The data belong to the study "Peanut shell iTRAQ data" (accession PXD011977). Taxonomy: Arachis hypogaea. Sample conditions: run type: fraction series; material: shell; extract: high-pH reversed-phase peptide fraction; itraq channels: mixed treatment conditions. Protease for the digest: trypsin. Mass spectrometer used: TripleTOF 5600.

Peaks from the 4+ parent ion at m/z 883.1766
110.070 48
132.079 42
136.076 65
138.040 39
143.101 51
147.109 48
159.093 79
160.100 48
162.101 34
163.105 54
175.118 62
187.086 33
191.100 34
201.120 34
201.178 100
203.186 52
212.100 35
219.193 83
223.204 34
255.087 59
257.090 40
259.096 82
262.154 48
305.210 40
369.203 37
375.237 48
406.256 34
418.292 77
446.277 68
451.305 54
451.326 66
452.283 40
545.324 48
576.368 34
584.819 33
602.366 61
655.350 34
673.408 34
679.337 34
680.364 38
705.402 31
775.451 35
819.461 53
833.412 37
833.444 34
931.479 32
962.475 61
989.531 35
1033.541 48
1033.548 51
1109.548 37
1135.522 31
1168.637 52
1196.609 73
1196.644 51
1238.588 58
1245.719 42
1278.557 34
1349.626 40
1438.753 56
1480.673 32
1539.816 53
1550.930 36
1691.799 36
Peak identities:
175.118 → y1 +R
262.154 → y2 +S
375.237 → y3 +L
446.277 → y4 +A
602.366 → y6 +GV
673.408 → y7 +A
833.444 → y8 +C[Carbamidomethyl]
1033.548 → b7
1196.609 → b8 +Y
655.350 → b9 2+ +I
1438.753 → b10 +E
1539.816 → b11 +T
1168.637 → a8
136.076 → imm. Y
159.093 → imm. W
Possible sequences:
* [iTRAQ8plex]-RIESEGGYIETWNPNNQEFQC[Carbamidomethyl]AGVALSR 0.90
Modifications: an iTRAQ 8-plex tag on the N-terminus and carbamidomethylation on C21
Molecular formula: C145[13C]7H233N44[15N]O50S
Share of listed intensity explained: 27%
Bond coverage: 12 of 27
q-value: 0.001
Residues the ladder does not order: R1-G7, W12-Q20, G23-V24